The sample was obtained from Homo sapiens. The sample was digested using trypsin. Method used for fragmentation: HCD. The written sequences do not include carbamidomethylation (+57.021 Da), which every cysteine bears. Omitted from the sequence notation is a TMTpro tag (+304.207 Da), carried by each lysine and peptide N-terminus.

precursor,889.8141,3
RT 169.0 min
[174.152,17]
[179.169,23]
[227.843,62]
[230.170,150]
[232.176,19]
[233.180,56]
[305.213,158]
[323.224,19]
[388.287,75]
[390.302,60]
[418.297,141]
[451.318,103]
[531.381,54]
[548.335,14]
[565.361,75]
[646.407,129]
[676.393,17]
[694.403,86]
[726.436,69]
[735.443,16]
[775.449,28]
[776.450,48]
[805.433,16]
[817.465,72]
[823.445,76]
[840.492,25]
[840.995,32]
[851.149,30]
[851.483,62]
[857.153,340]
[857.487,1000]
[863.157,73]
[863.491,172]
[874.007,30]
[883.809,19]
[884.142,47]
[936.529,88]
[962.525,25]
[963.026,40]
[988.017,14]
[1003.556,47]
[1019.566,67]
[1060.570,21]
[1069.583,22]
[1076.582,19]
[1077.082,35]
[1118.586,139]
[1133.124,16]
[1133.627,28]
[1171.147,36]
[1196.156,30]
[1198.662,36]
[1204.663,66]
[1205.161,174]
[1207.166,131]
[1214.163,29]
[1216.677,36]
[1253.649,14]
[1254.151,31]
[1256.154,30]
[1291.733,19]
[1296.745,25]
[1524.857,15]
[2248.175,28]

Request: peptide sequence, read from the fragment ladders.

Given a precursor m/z of 889.8141 and a charge of 3+, the neutral mass equals 2666.420 Da.

y series | from C-terminus | start H2O + H+ (19.018):
y1 451.318: +432.300 = K(+304.21)
y2 565.361: +114.043 = N
y3 694.403: +129.042 = E
y4 823.445: +129.042 = E
y5 936.529: +113.084 = L/I
Last y ion to whole peptide (MH+): 1730.90 = an unresolved gap

b ions, from the N-terminus, starting at a proton (1.007):
b1 418.297: +417.290 = L/I with the terminal +304.21
b2 531.381: +113.084 = L/I
b3 646.407: +115.026 = D
b4 775.449: +129.042 = E
b6 1003.556: +228.107 = a gap consistent with D + L/I, or E + V, or M + P
b7 1118.586: +115.030 = D

From b 1118.586, y 936.529 and the neutral mass: 613.32 = an unresolved gap

Together the steps give LLDE[gap 228.107]D[gap 613.32]LEENK, with each open stretch written as its mass. Leu and Ile weigh the same, so both are written L.

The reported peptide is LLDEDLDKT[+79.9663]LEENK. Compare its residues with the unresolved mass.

228.107 Da is DL, whose residues add up to 228.111.
613.32 Da is K[+304.2071]T[+79.9663], whose residues add up to 613.316.
Total: 2666.424 Da calculated, 2666.420 Da from the precursor.

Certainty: almost certain
Labelled peaks: 857.49 p-H3PO4+++ isotope, 857.15 p-H3PO4+++, 305.21 intact tag, 418.30 b1, 1118.59 b7, 646.41 b3, 451.32 y1, 936.53 y5, 694.40 y3, 823.45 y4, 565.36 y2, 817.47 b9-H3PO4++, 726.44 y7-H3PO4++, 1019.57 y6-H3PO4, 390.30 a1, 531.38 b2, 776.45 int(DLDK), 884.14 p-NH3+++, 1003.56 b6, 963.03 y11-H3PO4++ isotope, 1077.08 y13-H3PO4++ isotope, 841.00 y9-H3PO4++ isotope, 874.01 b10-H3PO4++, 775.45 b4, 840.49 y9-H3PO4++, 962.53 y11-H3PO4++, 1076.58 y13-H3PO4++, 883.81 p-H2O+++, 676.39 y3-H2O, 805.43 y4-H2O, 548.34 y2-NH3